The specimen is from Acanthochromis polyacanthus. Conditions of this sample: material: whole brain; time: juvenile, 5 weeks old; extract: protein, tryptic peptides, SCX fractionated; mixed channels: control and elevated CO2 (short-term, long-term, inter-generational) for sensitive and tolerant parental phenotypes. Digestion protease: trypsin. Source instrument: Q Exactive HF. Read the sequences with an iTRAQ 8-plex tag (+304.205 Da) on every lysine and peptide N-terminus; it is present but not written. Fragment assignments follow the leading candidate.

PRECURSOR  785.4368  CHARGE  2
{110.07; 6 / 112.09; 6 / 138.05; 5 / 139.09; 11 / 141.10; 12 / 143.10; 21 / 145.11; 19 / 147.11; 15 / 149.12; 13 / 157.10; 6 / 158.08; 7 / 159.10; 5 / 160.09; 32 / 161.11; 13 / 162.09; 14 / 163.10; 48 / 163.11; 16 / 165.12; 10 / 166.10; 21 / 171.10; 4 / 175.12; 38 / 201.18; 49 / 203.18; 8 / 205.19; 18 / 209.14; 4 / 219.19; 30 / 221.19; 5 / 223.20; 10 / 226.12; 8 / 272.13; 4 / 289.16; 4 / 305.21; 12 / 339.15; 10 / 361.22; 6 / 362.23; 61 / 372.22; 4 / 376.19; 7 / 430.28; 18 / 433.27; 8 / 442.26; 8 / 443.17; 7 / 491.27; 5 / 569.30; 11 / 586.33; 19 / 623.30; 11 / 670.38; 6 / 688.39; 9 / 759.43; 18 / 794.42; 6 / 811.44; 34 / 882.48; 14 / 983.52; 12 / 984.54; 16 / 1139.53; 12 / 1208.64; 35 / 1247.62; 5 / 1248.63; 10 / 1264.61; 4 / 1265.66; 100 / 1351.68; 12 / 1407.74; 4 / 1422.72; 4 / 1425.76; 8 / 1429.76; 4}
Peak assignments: 175.12 y1 +R, 289.16 y2 +N, 376.19 y3 +S, 586.33 y5 +PL, 811.44 y7 +PQ, 882.48 y8 +A, 983.52 y9 +T, 1208.64 y11 +PQ, 362.23 b1 +G, 688.39 b4 +PQT, 759.43 b5 +A, 984.54 b7 +PQ, 272.13 y2-17, 569.30 y5-17, 794.42 y7-17, 670.38 b4-18, 112.09 R-17 immonium, 305.21 intact tag
Top hit: GPQTAPQPLSNR
Chance of being right: 0.99
PTMs: only the fixed ones | Calculated monoisotopic mass: 1568.8578 Da | Error: +0.8 ppm | Matched intensity: 32% | Backbone bonds with an ion: 8 of 11 | Observed mass: 1568.859 Da